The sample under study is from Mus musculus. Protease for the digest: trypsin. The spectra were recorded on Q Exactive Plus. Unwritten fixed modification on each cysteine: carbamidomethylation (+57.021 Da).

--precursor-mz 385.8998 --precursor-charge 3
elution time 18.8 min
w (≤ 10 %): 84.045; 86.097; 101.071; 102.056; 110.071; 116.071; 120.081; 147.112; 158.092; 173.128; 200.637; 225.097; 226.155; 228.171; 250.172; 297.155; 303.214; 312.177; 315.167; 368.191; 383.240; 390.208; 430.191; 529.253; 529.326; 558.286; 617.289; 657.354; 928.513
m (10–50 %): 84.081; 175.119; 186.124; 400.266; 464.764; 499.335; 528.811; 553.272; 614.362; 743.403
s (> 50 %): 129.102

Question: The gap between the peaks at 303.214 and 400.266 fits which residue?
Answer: The separation is 97.052, consistent with proline (P) at residue mass 97.053.

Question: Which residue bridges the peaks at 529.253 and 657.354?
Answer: The separation is 128.101, consistent with lysine (K) at residue mass 128.095.

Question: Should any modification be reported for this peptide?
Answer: No.

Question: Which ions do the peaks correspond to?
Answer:
- 84.081: K-NH3 immonium
- 129.102: y1-H2O
- 147.112: y1
- 200.637: y3^2+
- 250.172: y4^2+
- 303.214: y2
- 383.240: y3-NH3
- 400.266: y3
- 499.335: y4
- 529.253: b6
- 657.354: b7

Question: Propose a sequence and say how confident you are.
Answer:
1. SAPVSSKVPRK - 99%